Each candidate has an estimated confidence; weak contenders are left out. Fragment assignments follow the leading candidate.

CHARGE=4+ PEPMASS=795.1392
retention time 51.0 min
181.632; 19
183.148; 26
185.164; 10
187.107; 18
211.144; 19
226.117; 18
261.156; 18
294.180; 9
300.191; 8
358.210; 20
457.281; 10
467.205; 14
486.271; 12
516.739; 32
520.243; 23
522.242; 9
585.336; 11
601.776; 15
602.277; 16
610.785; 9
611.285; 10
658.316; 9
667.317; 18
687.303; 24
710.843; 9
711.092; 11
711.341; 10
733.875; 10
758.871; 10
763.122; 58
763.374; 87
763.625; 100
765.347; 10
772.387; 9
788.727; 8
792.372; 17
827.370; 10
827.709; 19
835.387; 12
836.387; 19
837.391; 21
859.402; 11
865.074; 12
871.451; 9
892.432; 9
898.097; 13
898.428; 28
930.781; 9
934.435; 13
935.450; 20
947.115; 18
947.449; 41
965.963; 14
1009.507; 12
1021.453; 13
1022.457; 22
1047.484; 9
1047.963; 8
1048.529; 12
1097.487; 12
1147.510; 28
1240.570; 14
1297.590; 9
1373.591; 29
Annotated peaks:
763.625,y25++++ iso2
763.374,y25++++ iso1
763.122,y25++++
947.449,y23+++ iso1
516.739,y8++
1373.591,y11
1147.510,y9
898.428,y22+++ iso1
687.303,y11++
358.210,int(PLF)
827.709,y20+++ iso1
667.317,y5
261.156,y2
947.115,y23+++
226.117,b3
792.372,y13++
467.205,y7++
1240.570,y20++
898.097,y22+++
865.074,y21+++
486.271,b5
585.336,b6
457.281,int(PLFV)
827.370,y20+++
765.347,y19+++
First choice: GAPLFVLK[+58.0055]TVEEDHPIPEDVHENYENK
Certainty: 0.65
Neutral mass: 3176.528 Da

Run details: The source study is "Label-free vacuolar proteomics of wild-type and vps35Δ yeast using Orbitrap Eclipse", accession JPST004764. The biological material was derived from Saccharomyces cerevisiae. Conditions of this sample: strain: BY4741; material: isolated vacuoles; genotype: vps35 deletion; time: stationary phase. The proteins had been digested by trypsin. The fragmentation method was HCD, and the measurements were made on Orbitrap Eclipse.